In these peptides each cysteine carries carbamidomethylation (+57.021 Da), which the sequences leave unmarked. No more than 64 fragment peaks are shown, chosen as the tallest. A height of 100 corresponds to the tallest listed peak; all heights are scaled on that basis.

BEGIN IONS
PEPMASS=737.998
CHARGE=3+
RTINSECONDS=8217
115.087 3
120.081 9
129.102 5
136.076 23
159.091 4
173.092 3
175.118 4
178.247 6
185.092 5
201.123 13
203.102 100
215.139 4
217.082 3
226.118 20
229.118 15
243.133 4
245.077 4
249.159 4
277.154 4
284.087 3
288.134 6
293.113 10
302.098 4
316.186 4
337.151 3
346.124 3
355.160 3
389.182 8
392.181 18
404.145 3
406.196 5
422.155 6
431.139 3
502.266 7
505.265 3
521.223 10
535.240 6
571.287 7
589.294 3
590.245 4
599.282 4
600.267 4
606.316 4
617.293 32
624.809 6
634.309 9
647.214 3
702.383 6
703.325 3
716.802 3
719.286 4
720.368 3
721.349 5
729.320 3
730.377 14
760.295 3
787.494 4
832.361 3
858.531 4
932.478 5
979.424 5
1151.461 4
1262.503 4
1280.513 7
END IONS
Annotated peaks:
* 203.10 = y2 +PS
* 316.19 = y3 +L
* 932.48 = y8
* 229.12 = b2 +VE
* 392.18 = b3 +Y
* 521.22 = b4 +E
* 634.31 = b5 +L
* 979.42 = b8 +SEE
* 1280.51 = b11 +GDE
* 185.09 = y2-18
* 703.33 = b6-18
* 1262.50 = b11-18
* 201.12 = a2
* 606.32 = a5
* 215.14 = int EL-28
* 217.08 = int SE
* 226.12 = int PQ
* 243.13 = int EL
* 245.08 = int DE
* 249.16 = int YL-28
* 277.15 = int YL
* 284.09 = int EGD-18
* 293.11 = int EY
* 302.10 = int EGD
* 337.15 = int EPQ-18
* 346.12 = int SEE
* 355.16 = int EPQ
* 389.18 = int PQY
* 404.15 = int EYE-18
* 406.20 = int YEL
* 422.16 = int EYE
* 431.14 = int EEGD
* 502.27 = int PQYL
* 505.27 = int YLDL
* 535.24 = int EYEL
* 617.29 = int PQYLD
* 730.38 = int PQYLDL
* 136.08 = imm(Y)
Call: VEYELSEEGDEPQYLDLPS (confidence 99%)
Share of listed intensity explained: 77%
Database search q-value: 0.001
Protein: Fibronectin (FN1, P02751)
Precursor neutral mass: 2210.972 Da
Termini: one end was not made by the enzyme
Order not fixed by the main ion series: V1-E2, S6-E8, G9-E11, P12-D16, P18-S19

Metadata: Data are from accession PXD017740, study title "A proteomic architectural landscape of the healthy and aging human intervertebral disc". Sampled organism(s): Homo sapiens. Recorded for this sample: material: intervertebral disc; extract: 4M guanidine hydrochloride extract, tryptic peptides; fraction: high pH reversed-phase fraction 2. Enzyme used for proteolysis: trypsin. Instrument: Orbitrap Fusion Lumos; fragmentation: HCD.